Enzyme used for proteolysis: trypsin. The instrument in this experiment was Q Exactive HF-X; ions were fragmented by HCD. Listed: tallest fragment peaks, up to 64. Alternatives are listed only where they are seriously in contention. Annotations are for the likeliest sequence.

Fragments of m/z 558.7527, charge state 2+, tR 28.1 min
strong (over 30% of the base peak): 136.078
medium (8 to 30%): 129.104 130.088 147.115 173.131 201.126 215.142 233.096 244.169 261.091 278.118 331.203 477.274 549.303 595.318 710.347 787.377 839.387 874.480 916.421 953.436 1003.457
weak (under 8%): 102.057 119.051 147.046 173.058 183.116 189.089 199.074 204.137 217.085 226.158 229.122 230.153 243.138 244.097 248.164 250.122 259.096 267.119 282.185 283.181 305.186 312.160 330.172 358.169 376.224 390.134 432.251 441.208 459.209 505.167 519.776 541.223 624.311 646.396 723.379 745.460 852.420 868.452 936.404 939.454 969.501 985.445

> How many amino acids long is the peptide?
The peptide has 9 residues.

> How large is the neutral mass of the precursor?
1115.491 Da, which is the difference m/z − 1.00728 multiplied by 2.

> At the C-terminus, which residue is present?
Lysine, i.e. K.

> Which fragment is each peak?
| m/z | ion |
|---|---|
| 102.057 | immonium E |
| 129.104 | y1-18 |
| 130.088 | y1-17 |
| 136.078 | immonium Y |
| 147.115 | y1 |
| 189.089 | int. TS |
| 226.158 | y2-18 |
| 244.097 | int. NE |
| 244.169 | y2 |
| 250.122 | a2 |
| 261.091 | b2-17 |
| 278.118 | b2 |
| 331.203 | y3 |
| 390.134 | b3-17 |
| 432.251 | y4 |
| 505.167 | b4-17 |
| 595.318 | y5 |
| 710.347 | y6 |
| 839.387 | y7 |
| 936.404 | y8-17 |
| 953.436 | y8 |

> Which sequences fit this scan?
1) YNEDYTSPK - 0.99
Further peaks fit a co-eluting peptide: LSEYM(+15.99)TATGK, 2+, precursor 558.77. Ions: b2 201.126, y2 204.137, y3 305.186, b3 330.172, y4 376.224, y5 477.274, y6 624.311, y7 787.377, y8 916.421, y9 1003.457